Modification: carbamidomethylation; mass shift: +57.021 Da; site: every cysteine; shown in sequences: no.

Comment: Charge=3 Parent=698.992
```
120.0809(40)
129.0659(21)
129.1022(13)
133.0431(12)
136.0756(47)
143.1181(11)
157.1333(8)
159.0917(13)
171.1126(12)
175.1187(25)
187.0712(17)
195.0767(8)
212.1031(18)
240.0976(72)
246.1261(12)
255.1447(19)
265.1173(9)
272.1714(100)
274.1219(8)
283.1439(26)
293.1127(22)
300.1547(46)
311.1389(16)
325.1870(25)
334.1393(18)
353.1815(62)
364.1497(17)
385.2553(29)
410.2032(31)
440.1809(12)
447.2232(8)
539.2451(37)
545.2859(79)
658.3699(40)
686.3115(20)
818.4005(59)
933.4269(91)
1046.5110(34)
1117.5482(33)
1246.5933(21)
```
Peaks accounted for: 175.1187 y1 | 272.1714 y2 | 385.2553 y3 | 545.2859 y4 | 658.3699 y5 | 818.4005 y6 | 933.4269 y7 | 1046.5110 y8 | 1117.5482 y9 | 1246.5933 y10 | 240.0976 b2 | 353.1815 b3 | 410.2032 b4 | 539.2451 b5 | 686.3115 b6 | 255.1447 y2-NH3 | 212.1031 a2 | 325.1870 a3 | 143.1181 internal-LG-CO | 171.1126 internal-LG | 187.0712 internal-GE | 246.1261 internal-CL-CO | 265.1173 internal-YE-CO | 274.1219 internal-CL | 283.1439 internal-FY-CO | 293.1127 internal-YE | 300.1547 internal-LGE | 311.1389 internal-FY | 334.1393 internal-GEF | 364.1497 internal-YEA | 440.1809 internal-EFY | 447.2232 internal-LGEF | 120.0809 F immonium | 133.0431 C(cam) immonium | 136.0756 Y immonium
Likeliest peptide: (-18.01)-EQLGEFYEALDCLCIPR
Certainty: likely
Alternative assignments: n/a
Neutral mass: 2093.954 Da

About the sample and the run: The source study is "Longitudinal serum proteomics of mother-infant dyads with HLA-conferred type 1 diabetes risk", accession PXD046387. The analysed material came from Homo sapiens. Serum diluted in 8 M urea, reduced (DTT), alkylated (IAA), trypsin digested, SepPak desalted; 500 ng on EASY-nLC 1200 with 40 cm C18 column, Q Exactive HF, data-dependent top-15 HCD. Cleaved with trypsin. Instrument: Q Exactive HF, HCD.